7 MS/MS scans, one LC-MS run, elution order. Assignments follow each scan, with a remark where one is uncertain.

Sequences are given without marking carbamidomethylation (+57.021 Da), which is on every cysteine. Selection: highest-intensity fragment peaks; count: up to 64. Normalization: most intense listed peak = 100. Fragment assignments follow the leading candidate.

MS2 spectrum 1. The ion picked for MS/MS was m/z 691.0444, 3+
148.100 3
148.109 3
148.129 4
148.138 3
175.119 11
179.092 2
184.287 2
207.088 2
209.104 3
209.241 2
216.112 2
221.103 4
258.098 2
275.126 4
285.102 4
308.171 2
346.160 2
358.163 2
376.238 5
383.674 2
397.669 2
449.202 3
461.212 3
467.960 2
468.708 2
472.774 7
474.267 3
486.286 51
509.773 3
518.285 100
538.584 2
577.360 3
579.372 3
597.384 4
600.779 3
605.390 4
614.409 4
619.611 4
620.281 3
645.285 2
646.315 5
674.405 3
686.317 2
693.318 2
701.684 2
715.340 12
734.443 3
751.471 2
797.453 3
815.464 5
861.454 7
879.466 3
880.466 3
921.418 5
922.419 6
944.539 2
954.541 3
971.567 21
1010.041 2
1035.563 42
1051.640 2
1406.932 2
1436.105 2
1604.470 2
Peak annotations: no ion series assigned
Likeliest peptide: not identified

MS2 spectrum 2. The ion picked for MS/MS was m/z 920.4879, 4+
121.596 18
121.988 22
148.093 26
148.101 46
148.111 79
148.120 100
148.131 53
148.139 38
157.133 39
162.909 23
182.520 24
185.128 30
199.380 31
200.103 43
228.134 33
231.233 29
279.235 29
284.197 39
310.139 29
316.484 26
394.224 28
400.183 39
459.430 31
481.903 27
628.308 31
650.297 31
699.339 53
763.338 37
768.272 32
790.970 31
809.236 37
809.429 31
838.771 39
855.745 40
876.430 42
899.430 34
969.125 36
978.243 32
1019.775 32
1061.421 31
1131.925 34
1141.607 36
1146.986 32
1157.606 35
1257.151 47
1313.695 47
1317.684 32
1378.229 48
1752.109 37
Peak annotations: 1141.61 is y22++, 809.43 is y24+++, 1257.15 is y25++, 1313.70 is y26++, 185.13 is b2, 284.20 is b3, 157.13 is a2
Likeliest peptide: AIVQLEDGVQISSGDTLARIPQESGGTKDITGGLPR (60%)

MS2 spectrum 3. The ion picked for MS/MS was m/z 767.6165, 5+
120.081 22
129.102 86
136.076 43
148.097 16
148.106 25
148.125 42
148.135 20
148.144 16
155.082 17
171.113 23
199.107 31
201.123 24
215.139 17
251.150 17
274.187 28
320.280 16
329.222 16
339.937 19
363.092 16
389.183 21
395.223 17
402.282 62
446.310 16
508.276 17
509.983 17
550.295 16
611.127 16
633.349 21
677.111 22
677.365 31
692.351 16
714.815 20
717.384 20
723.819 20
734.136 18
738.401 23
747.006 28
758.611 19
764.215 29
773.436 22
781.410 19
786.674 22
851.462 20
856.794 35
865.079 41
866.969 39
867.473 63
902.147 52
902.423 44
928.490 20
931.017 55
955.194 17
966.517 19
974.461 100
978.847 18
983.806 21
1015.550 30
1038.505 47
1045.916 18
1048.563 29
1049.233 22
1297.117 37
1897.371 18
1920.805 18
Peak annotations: no ion series assigned
Likeliest peptide: no confident match

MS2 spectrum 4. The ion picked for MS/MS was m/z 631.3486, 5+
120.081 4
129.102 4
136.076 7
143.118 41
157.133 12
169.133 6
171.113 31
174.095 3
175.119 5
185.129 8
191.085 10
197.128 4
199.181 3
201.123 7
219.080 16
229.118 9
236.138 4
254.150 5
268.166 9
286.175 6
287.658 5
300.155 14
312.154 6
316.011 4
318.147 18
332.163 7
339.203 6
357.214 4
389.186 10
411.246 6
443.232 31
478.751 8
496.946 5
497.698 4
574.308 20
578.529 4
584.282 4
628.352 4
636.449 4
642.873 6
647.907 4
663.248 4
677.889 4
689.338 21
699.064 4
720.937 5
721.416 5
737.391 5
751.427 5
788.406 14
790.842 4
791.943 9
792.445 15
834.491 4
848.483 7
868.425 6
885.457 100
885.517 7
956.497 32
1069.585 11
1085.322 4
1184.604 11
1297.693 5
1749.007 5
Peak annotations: 175.12 is y1, 411.25 is y3, 574.31 is y4, 287.66 is y4++, 689.34 is y5, 788.41 is y6, 885.46 is y7, 443.23 is y7++, 956.50 is y8, 478.75 is y8++, 1069.59 is y9, 1184.60 is y10, 1297.69 is y11, 171.11 is b2, 318.15 is b3, 389.19 is b4, 868.43 is y7-NH3, 254.15 is b3-CH4SO, 143.12 is a2, 157.13 is internal AL-CO, 169.13 is internal PV-CO, 185.13 is internal AL, 191.09 is internal M(ox)A-CO, 197.13 is internal PV, 201.12 is internal ID-CO, 219.08 is internal M(ox)A, 229.12 is internal ID, 268.17 is internal APV, 286.18 is internal ALT, 300.16 is internal AID, 312.15 is internal PVD, 332.16 is internal M(ox)AL, 357.21 is internal IDK, 136.08 is imm Y
Likeliest peptide: AVM(ox)ALTALASDRIDKLVAIDIAPVDYHVR (90%)
Modifications: oxidation on M3
Molecular formula: C140H234N38O42S
Intensity explained: 77%

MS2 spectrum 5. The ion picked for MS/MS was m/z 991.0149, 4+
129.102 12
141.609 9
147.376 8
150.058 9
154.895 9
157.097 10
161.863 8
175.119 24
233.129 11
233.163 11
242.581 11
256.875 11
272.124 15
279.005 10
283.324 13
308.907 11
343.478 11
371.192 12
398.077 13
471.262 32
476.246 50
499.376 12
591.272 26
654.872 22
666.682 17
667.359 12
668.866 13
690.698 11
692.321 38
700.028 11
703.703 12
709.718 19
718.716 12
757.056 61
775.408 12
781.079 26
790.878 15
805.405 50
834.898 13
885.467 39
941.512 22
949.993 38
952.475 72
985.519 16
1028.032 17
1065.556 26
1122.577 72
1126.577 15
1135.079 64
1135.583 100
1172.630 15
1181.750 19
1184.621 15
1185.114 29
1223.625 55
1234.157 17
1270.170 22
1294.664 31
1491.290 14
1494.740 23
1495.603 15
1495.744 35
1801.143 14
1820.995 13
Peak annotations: no ion series assigned
Likeliest peptide: no reliable match

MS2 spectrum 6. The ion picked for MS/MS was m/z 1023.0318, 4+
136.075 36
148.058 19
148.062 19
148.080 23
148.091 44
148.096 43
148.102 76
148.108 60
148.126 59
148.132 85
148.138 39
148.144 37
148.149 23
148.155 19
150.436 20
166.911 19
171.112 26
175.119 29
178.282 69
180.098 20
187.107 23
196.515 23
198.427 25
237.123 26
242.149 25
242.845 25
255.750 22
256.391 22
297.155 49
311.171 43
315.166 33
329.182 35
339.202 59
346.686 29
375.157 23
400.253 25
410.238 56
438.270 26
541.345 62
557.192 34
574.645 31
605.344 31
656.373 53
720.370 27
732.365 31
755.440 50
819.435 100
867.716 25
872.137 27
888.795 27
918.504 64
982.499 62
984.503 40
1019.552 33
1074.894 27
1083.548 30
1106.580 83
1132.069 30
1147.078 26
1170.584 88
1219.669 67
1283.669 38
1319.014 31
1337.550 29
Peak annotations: 175.12 is y1, 605.34 is y5, 720.37 is y6, 819.44 is y7, 982.50 is y8, 1083.55 is y9, 1170.58 is y10, 1283.67 is y11, 171.11 is b2, 242.15 is b3, 329.18 is b4, 541.35 is y5-CH4SO, 656.37 is y6-CH4SO, 755.44 is y7-CH4SO, 918.50 is y8-CH4SO, 1019.55 is y9-CH4SO, 1106.58 is y10-CH4SO, 1219.67 is y11-CH4SO, 311.17 is b4-H2O, 410.24 is b5-H2O, 297.16 is internal KGE-H2O, 315.17 is internal KGE, 136.08 is imm Y
Likeliest peptide: LGASVVGFSDSANTSLGKKGETLADTISVISTYVDAIVM(ox)R (90%)
Modifications: oxidation on M39
Molecular formula: C177H294N46O62S
Intensity explained: 45%

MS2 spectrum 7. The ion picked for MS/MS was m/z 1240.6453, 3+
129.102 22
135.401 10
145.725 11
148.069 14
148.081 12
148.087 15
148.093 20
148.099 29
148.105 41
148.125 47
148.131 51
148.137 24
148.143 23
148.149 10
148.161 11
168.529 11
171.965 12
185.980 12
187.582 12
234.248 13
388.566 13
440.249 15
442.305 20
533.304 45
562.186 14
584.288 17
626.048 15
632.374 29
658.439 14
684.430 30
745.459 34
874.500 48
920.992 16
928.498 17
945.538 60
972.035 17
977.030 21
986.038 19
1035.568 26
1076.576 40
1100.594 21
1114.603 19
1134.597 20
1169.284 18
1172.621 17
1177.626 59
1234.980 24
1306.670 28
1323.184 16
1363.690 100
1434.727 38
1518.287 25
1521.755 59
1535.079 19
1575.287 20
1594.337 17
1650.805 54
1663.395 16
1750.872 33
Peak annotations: 533.30 is y5, 632.37 is y6, 745.46 is y7, 874.50 is y8, 945.54 is y9, 1076.58 is y10, 1177.63 is y11, 1306.67 is y12, 1363.69 is y13, 1434.73 is y14, 1521.76 is y15, 1650.81 is y16, 1575.29 is y31++, 684.43 is b6, 928.50 is b8, 1114.60 is b10, 986.04 is b19++, 1035.57 is b20++, 440.25 is b4-H2O, 977.03 is b19-H2O++, 1134.60 is b22-H2O++, 1234.98 is p-NH3+++, 442.31 is internal IKSL
Likeliest peptide: EIKSLIEDSVGKVDVGSTLVESAGETMAEIVSAVTR (90%)
Modifications: none
Molecular formula: C158H271N41O59S
Intensity explained: 55%

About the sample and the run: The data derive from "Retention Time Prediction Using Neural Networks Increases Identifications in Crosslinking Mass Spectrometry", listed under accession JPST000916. Derived from Escherichia coli. E. coli K-12 lysate SEC-fractionated, crosslinked with DSS, pooled, reduced/alkylated, LysC/trypsin digested, SCX and hSAX fractionated; nano-RP C18 50 cm LC, Q Exactive HF (or Fusion Lumos), top10 stepped-HCD, precursors z=3-6. Recorded for this sample: material: Fanconi anaemia monoubiquitin ligase complex; extract: SCX fractionation; fraction: SCX 25 to 28. Digested with trypsin.